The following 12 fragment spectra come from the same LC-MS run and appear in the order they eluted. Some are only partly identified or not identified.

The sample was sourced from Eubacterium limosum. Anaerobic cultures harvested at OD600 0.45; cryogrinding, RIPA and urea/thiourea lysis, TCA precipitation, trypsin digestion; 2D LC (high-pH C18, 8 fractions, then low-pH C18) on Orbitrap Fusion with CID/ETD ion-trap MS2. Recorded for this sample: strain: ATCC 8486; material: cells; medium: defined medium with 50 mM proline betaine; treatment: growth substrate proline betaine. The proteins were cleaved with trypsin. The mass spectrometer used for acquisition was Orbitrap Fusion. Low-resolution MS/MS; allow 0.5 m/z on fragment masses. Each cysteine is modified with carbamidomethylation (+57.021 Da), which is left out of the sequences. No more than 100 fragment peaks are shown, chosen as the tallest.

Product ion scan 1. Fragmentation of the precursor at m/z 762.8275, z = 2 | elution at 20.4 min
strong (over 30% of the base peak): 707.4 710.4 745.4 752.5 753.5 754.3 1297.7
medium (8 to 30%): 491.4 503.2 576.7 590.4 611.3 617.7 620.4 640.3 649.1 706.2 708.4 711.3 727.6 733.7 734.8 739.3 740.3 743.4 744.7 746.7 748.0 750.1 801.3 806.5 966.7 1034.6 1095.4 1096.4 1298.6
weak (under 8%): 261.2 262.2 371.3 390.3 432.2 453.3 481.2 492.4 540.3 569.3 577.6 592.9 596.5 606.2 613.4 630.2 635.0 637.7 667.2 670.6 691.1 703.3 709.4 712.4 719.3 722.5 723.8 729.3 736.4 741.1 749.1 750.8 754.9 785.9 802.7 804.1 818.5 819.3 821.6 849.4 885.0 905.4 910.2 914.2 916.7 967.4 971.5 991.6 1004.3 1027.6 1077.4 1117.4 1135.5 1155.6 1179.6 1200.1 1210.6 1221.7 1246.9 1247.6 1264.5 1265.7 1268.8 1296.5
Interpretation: NLSN[Deamidated]ECVSETENK (0.98)
Chemical formula: C59H97N17O28S
Monoisotopic mass: 1523.6410 Da
Measured neutral mass: 1523.640 Da
Residues the ladder does not order: N12-K13
What each peak is: 261.2 y2, 390.3 y3, 491.4 y4, 620.4 y5, 707.4 y6, 806.5 y7, 966.7 y8, 1095.4 y9, 1210.6 y10, 1297.7 y11, 706.2 y12^2, 719.3 b6, 818.5 b7, 905.4 b8, 1034.6 b9, 1135.5 b10, 1264.5 b11, 801.3 b7-NH3, 492.4 y4 13C, 708.4 y6 13C, 1298.6 y11 13C

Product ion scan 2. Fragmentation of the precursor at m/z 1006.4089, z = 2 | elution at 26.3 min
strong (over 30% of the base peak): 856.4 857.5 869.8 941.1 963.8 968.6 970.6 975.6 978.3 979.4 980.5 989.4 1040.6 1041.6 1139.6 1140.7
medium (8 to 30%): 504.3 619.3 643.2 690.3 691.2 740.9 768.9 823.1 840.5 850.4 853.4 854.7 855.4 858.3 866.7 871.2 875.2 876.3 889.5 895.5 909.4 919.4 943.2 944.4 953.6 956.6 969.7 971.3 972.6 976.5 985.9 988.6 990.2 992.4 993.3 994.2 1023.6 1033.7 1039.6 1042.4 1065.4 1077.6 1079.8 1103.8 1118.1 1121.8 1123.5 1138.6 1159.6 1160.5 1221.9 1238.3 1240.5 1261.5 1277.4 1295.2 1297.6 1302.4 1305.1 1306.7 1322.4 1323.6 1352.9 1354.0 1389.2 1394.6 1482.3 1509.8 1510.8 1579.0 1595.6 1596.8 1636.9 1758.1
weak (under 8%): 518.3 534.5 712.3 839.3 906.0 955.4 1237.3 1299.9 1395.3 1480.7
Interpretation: EGDN[Deamidated]DENVVADYADQNSR (0.55); or EGDNDEN[Deamidated]VVADYADQNSR (0.05)
The site of the modification is ambiguous.
Measured neutral mass: 2010.803 Da
What each peak is, taking the likeliest candidate: 504.3 y4, 619.3 y5, 690.3 y6, 853.4 y7, 968.6 y8, 1039.6 y9, 1138.6 y10, 740.9 y13^2, 1595.6 y14, 1159.6 b11, 643.2 b6-H2O, 955.4 b9-H2O, 969.7 y8 13C

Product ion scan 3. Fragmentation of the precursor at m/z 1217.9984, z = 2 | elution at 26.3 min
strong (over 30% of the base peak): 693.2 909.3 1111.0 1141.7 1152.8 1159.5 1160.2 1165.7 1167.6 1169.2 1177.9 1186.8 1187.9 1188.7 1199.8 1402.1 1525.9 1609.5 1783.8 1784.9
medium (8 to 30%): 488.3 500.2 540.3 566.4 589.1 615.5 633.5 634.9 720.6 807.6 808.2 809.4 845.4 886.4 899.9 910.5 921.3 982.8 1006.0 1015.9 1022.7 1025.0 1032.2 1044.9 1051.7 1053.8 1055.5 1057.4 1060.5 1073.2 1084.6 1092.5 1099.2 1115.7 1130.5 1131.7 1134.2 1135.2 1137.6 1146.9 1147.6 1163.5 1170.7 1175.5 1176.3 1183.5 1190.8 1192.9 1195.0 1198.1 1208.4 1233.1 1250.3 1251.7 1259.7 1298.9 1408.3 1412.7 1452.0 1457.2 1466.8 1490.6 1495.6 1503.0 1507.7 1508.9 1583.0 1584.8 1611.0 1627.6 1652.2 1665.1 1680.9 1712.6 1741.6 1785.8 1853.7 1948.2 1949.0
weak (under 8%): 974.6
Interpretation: DVDGTYSNSDEDNITDEM[Oxidation]IER picked at isotope +1 (0.99)
Chemical formula: C96H148N26O46S
Monoisotopic mass: 2432.9762 Da
Measured neutral mass: 2433.982 Da (M+1 peak)
Residues the ladder does not order: V2-T5, S7-S9, D10-E11, D12-N13, E17-R21
What each peak is: 693.2 y5, 808.2 y6, 909.3 y7, 1022.7 y8, 1251.7 y10, 1495.6 y12, 1783.8 y15, 1160.2 y20^2, 488.3 b5, 1183.5 b11, 1412.7 b13, 1741.6 b16, 921.3 b9-H2O, 1507.7 b14-H2O, 1853.7 b17-NH3, 1208.4 parent-H2O^2, 809.4 y6 13C

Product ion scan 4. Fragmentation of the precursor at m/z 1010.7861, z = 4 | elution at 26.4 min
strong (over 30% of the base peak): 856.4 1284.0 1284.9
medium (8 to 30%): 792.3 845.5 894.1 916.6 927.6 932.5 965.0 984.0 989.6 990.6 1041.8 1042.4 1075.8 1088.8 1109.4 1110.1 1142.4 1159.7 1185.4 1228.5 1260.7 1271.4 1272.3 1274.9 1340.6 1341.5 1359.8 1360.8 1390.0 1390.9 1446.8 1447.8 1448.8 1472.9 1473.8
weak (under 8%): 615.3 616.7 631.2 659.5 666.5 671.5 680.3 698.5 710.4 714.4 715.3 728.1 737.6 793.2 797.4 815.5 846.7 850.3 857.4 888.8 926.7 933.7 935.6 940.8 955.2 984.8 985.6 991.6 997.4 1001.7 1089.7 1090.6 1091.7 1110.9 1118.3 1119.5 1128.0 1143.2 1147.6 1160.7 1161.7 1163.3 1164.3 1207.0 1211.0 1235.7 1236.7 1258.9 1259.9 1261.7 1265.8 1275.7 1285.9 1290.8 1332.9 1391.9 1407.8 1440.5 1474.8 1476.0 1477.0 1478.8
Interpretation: VKEEEVTTSSGIVLPGSAQEKPQQGTVVAVGSGEIVDGKK picked at isotope +2 (0.45); or VKEEEVTTSSGIVLPGSAQEKPQQ[Deamidated]GTVVAVGSGEIVDGKK picked at isotope +1 (0.25); or VKEEEVTTSSGIVLPGSAQEKPQ[Deamidated]QGTVVAVGSGEIVDGKK picked at isotope +1 (0.25); or VKEEEVTTSSGIVLPGSAQ[Deamidated]EKPQQGTVVAVGSGEIVDGKK picked at isotope +1 (0.05)
A deamidated peptide is hard to tell from a heavier isotope of the unmodified one.
Measured neutral mass: 4039.115 Da (M+2 peak)
What each peak is, taking the likeliest candidate: 659.5 y6, 845.5 y8, 932.5 y9, 989.6 y10, 1088.8 y11, 1159.7 y12, 1258.9 y13, 1163.3 y23^2, 1284.0 y26^2, 856.4 y26^3, 1340.6 y27^2, 894.1 y27^3, 1390.0 y28^2, 1041.8 y32^3, 1185.4 y36^3, 1271.4 y38^3, 615.3 b5, 714.4 b6, 815.5 b7, 916.6 b8, 1147.6 b11, 1260.7 b12, 1359.8 b13, 1472.9 b14, 1290.8 b25^2, 1390.9 b27^2, 1274.9 y26-H2O^2, 715.3 b6 13C, 990.6 y10 13C, 1089.7 y11 13C, 1160.7 y12 13C, 1259.9 y13 13C, 1261.7 b12 13C, 1360.8 b13 13C, 1473.8 b14 13C

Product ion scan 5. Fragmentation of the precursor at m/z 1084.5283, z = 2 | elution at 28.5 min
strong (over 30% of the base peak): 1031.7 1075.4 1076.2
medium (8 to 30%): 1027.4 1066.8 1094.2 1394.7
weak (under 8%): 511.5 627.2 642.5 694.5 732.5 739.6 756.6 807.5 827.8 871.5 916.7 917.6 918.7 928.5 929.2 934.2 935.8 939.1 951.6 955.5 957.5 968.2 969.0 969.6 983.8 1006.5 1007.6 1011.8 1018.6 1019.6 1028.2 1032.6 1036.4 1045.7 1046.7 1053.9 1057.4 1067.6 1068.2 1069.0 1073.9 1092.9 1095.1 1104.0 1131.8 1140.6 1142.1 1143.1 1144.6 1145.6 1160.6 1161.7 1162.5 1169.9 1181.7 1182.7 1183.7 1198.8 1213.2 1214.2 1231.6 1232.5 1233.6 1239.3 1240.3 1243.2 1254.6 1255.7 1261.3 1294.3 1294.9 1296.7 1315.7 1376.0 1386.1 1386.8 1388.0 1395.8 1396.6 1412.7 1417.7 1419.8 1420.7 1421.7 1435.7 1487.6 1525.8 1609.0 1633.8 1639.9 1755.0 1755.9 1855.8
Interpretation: QGVKDDETIYFDNPVEVAK picked at isotope +1 (0.99)
Chemical formula: C96H147N23O34
Monoisotopic mass: 2166.0481 Da
Measured neutral mass: 2167.042 Da (M+1 peak)
Residues the ladder does not order: Q1-K4, D6-T8, P14-K19
What each peak is: 642.5 y6, 756.6 y7, 871.5 y8, 1018.6 y9, 1181.7 y10, 1294.9 y11, 1639.9 y14, 1755.0 y15, 1296.7 b11, 1525.8 b13, 739.6 y7-NH3, 511.5 b5-NH3, 969.6 b9-NH3, 1131.8 b10-H2O, 1394.7 b12-NH3, 1075.4 parent-H2O^2, 1019.6 y9 13C, 1755.9 y15 13C

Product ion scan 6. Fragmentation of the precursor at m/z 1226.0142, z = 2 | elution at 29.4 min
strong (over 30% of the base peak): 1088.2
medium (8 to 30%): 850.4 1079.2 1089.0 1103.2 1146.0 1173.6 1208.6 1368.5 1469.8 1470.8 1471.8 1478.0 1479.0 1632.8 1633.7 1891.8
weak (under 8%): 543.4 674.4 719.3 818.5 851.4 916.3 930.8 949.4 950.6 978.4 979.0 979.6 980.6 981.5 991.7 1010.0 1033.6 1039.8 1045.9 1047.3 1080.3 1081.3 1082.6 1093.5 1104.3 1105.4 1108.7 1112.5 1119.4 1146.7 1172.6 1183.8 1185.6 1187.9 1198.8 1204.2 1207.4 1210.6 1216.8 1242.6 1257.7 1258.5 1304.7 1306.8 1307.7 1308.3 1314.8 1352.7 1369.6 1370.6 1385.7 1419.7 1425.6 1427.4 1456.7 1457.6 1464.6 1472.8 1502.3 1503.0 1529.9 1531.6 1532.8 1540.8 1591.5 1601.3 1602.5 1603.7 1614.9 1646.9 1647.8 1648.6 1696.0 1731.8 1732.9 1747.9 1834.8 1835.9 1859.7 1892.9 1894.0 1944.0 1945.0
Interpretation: FKPWGSDTYCGAMVMEQDDGR picked at isotope +1 (0.99)
Chemical formula: C104H152N28O35S3
Monoisotopic mass: 2449.0137 Da
Measured neutral mass: 2450.014 Da (M+1 peak)
Residues the ladder does not order: F1-K2, P3-W4, S6-D7, G11-M13, E16-R21
What each peak is: 719.3 y6, 850.4 y7, 949.4 y8, 1208.6 y11, 1368.5 y12, 1531.6 y13, 1632.8 y14, 1834.8 y16, 1891.8 y17, 1088.2 y19^2, 818.5 b7, 1082.6 b9, 1242.6 b10, 1731.8 b15, 1079.2 y19-H2O^2, 1352.7 b12-H2O, 851.4 y7 13C, 1369.6 y12 13C, 1633.7 y14 13C, 1732.9 b15 13C, 1835.9 y16 13C, 1892.9 y17 13C

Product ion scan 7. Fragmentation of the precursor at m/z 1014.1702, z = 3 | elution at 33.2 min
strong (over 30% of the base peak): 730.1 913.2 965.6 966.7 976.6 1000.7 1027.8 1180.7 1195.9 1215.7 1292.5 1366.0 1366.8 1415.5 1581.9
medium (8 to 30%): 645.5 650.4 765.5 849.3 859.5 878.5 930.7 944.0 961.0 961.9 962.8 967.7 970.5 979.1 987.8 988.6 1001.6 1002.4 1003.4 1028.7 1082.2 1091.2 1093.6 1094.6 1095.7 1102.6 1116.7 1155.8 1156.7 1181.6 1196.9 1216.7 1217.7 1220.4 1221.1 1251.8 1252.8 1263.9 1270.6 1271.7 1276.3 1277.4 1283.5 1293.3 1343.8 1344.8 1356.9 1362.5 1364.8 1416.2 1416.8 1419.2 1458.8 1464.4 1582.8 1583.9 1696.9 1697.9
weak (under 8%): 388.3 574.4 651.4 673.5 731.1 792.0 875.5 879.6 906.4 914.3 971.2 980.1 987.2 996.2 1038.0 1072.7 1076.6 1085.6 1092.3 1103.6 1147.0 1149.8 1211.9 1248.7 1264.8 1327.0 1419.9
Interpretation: IPVFGSEEEQVKN[Deamidated]GCLASQSIDYVALGK picked at isotope +1 (0.90)
Chemical formula: C133H211N33O46S
Monoisotopic mass: 3038.4907 Da
Measured neutral mass: 3039.489 Da (M+1 peak)
Residues the ladder does not order: G14-C15, L26-K28
What each peak is: 388.3 y4, 650.4 y6, 765.5 y7, 878.5 y8, 965.6 y9, 1093.6 y10, 1180.7 y11, 1251.8 y12, 1364.8 y13, 1581.9 y15, 1696.9 y16, 849.3 y16^2, 913.2 y17^2, 962.8 y18^2, 1091.2 y20^2, 1155.8 y21^2, 1220.4 y22^2, 1263.9 y23^2, 1292.5 y24^2, 1366.0 y25^2, 1415.5 y26^2, 944.0 y26^3, 976.6 y27^3, 859.5 b8, 988.6 b9, 1116.7 b10, 1215.7 b11, 1343.8 b12, 1458.8 b13, 730.1 b13^2, 930.7 b17^2, 1038.0 b19^2, 1195.9 b22^2, 1277.4 b23^2, 1327.0 b24^2, 1362.5 b25^2, 1076.6 y10-NH3, 1356.9 y25-H2O^2, 1072.7 b20-H2O^2, 970.5 b9-H2O or y27-H2O^3, 651.4 y6 13C, 879.6 y8 13C, 1094.6 y10 13C, 1181.6 y11 13C, 1216.7 b11 13C, 1252.8 y12 13C, 1344.8 b12 13C, 1582.8 y15 13C, 1697.9 y16 13C

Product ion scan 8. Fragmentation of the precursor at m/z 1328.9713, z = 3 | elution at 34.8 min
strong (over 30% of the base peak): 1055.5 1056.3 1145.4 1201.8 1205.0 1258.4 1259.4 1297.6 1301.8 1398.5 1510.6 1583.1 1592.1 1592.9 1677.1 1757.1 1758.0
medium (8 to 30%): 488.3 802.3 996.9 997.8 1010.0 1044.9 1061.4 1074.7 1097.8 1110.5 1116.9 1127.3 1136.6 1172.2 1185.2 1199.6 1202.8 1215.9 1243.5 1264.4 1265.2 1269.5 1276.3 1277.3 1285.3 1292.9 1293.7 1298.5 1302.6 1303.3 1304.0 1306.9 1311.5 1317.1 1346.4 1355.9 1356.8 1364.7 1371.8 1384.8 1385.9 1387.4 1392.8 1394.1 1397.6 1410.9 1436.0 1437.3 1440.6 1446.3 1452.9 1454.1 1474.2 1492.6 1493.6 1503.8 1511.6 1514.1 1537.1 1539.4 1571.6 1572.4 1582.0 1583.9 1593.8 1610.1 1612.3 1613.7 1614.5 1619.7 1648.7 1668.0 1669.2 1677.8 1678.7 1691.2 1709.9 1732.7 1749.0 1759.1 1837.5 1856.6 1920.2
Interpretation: GAEDVCGIYNYNIILSNTDFDHEKEQNSLGVLVEK picked at isotope +1 (0.35); or GAEDVCGIYNYNIILSN[Deamidated]TDFDHEKEQNSLGVLVEK (0.25); or GAEDVCGIYNYNIILSNTDFDHEKEQN[Deamidated]SLGVLVEK (0.15); or GAEDVCGIYNYNIILSNTDFDHEKEQ[Deamidated]NSLGVLVEK (0.10)
A deamidated peptide is hard to tell from a heavier isotope of the unmodified one.
Measured neutral mass: 3983.892 Da (M+1 peak)
What each peak is, taking the likeliest candidate: 488.3 y4, 1044.9 y18^2, 1145.4 y20^2, 1201.8 y21^2, 1258.4 y22^2, 1371.8 y24^2, 1510.6 y26^2, 1592.1 y27^2, 1648.7 y28^2, 1677.1 y29^2, 1757.1 y30^2, 1205.0 y31^3, 802.3 b8, 1514.1 b26^2, 1614.5 b28^2, 1749.0 b31^2, 1061.4 b10-H2O, 1677.8 b15-H2O, 1678.7 b15-H2O 13C

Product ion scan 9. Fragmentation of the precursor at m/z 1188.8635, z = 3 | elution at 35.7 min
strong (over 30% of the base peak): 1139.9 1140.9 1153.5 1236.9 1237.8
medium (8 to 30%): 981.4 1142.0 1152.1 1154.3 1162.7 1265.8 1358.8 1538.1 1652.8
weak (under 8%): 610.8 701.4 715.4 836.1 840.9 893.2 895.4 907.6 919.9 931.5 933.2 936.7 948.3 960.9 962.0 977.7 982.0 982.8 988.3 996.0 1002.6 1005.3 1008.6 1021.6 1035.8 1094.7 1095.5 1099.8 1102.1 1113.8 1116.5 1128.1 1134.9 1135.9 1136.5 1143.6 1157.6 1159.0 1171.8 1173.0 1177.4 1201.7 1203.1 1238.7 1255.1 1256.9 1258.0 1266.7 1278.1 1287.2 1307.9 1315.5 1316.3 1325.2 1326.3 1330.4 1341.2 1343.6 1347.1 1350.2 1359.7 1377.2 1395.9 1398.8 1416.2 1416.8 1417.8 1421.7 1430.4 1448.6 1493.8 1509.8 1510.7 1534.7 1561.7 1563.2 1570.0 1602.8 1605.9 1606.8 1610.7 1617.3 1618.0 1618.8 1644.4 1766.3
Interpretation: FIGGDGWDSVQVDYADAAQGQYFANHYAADSPK picked at isotope +1 (0.85)
Chemical formula: C160H219N41O53
Monoisotopic mass: 3562.5702 Da
Measured neutral mass: 3563.569 Da (M+1 peak)
Residues the ladder does not order: I2-D5, G6-W7, S9-V10, Y14-A15, A17-A24, N25-D30, S31-K33
What each peak is: 1002.6 y9, 919.9 y17^2, 977.7 y18^2, 1094.7 y20^2, 1152.1 y21^2, 1201.7 y22^2, 1265.8 y23^2, 1358.8 y25^2, 1416.2 y26^2, 1538.1 y28^2, 1139.9 y32^3, 1162.7 b11, 1610.7 b15, 1617.3 b30^2, 1236.9 b23-H2O^2

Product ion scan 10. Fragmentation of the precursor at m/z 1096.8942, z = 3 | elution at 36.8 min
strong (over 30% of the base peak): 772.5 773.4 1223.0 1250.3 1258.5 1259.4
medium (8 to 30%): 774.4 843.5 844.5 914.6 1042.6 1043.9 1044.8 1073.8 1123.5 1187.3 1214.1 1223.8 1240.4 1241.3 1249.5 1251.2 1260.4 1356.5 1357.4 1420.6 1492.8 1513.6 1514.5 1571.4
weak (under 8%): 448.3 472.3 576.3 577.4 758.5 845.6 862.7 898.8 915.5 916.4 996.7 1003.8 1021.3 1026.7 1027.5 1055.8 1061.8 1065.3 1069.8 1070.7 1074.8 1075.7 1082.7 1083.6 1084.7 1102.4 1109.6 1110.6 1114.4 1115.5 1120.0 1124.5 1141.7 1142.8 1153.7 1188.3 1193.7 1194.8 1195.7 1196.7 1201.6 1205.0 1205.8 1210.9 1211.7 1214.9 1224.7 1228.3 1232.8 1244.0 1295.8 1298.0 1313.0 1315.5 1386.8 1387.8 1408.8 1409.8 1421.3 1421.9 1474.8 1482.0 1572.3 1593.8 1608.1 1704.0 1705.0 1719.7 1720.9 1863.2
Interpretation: DMALLVANKPAATAIMTTSN[Deamidated]MVQAAPVQWDK picked at isotope +1 (0.80); or DMALLVANKPAATAIMTTSNMVQAAPVQWDK picked at isotope +2 (0.05)
A deamidated peptide is hard to tell from a heavier isotope of the unmodified one.
Measured neutral mass: 3287.661 Da (M+1 peak)
What each peak is, taking the likeliest candidate: 448.3 y3, 576.3 y4, 772.5 y6, 843.5 y7, 914.6 y8, 1042.6 y9, 1141.7 y10, 1474.8 y13, 996.7 y18^2, 1082.7 y20^2, 1195.7 b12, 1223.0 b24^2, 1258.5 b25^2, 1356.5 b27^2, 1513.6 b29^2, 1571.4 b30^2, 1214.1 b24-H2O^2, 1073.8 y20-H2O^2 or b21^2, 1123.5 b22^2 or y10-H2O, 1420.6 b28^2 or y27-H2O^2, 773.4 y6 13C, 844.5 y7 13C, 915.5 y8 13C, 1142.8 y10 13C, 1196.7 b12 13C

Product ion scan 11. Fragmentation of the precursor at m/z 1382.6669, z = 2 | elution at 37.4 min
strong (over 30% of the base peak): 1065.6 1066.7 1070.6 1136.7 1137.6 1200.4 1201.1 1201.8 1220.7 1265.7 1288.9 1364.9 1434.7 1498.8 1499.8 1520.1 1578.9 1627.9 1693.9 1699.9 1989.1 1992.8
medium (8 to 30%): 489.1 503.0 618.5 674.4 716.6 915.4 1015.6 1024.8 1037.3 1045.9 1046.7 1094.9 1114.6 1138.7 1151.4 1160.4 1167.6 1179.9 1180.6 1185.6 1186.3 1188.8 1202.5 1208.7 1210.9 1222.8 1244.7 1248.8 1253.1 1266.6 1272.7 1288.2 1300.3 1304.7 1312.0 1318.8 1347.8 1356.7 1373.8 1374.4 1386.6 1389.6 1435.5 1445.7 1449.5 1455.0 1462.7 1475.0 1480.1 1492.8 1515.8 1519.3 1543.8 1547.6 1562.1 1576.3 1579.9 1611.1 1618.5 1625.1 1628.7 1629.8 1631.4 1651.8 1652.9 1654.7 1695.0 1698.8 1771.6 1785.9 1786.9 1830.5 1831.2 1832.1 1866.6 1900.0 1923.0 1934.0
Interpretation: GMAWLDTGTHDSLIEASNFVETIQK picked at isotope +1 (0.98)
Chemical formula: C121H187N31O41S
Monoisotopic mass: 2762.3221 Da
Measured neutral mass: 2763.319 Da (M+1 peak)
Residues the ladder does not order: G1-M2, A3-D6, G8-H10, F19-V20, E21-T22, I23-K25
What each peak is: 618.5 y5, 1065.6 y9, 1136.7 y10, 1265.7 y11, 1578.9 y14, 1693.9 y15, 1989.1 y18, 1045.9 y19^2, 1288.2 y23^2, 674.4 b6, 1070.6 b10, 1185.6 b11, 1272.7 b12, 1498.8 b14, 1627.9 b15, 1698.8 b16, 1785.9 b17, 1900.0 b18, 1188.8 b22^2, 1167.6 b11-H2O, 1066.7 y9 13C, 1137.6 y10 13C, 1266.6 y11 13C, 1499.8 b14 13C, 1579.9 y14 13C, 1628.7 b15 13C, 1695.0 y15 13C

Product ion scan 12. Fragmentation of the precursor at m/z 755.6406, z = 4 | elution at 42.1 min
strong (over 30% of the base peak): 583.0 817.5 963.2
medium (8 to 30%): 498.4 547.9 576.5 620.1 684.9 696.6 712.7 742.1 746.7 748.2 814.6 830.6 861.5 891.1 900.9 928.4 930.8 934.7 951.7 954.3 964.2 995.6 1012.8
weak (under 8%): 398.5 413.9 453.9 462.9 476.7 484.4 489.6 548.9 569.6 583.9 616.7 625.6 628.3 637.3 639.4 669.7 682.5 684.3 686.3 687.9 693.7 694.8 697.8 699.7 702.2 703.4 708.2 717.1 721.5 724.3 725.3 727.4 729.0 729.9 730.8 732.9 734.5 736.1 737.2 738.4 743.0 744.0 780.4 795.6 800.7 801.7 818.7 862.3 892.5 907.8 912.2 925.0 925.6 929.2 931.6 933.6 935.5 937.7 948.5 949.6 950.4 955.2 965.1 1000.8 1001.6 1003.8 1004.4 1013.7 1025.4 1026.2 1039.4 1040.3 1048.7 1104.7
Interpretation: DLKEPVLEAVGSFLENLPDRDLETYR picked at isotope +1 (0.98)
Chemical formula: C134H212N34O45
Monoisotopic mass: 3017.5346 Da
Measured neutral mass: 3018.533 Da (M+1 peak)
Residues the ladder does not order: D1-V6, E8-A9, L14-E15, N16-L17, P18-R26
What each peak is: 583.0 y9^2, 696.6 y11^2, 817.5 y13^2, 891.1 y14^2, 934.7 y15^2, 963.2 y16^2, 1012.8 y17^2, 682.5 b6, 795.6 b7, 995.6 b9, 498.4 b9^2, 547.9 b10^2, 576.5 b11^2, 620.1 b12^2, 814.6 b15^2, 928.4 b17^2, 742.1 y19^3 or b20^3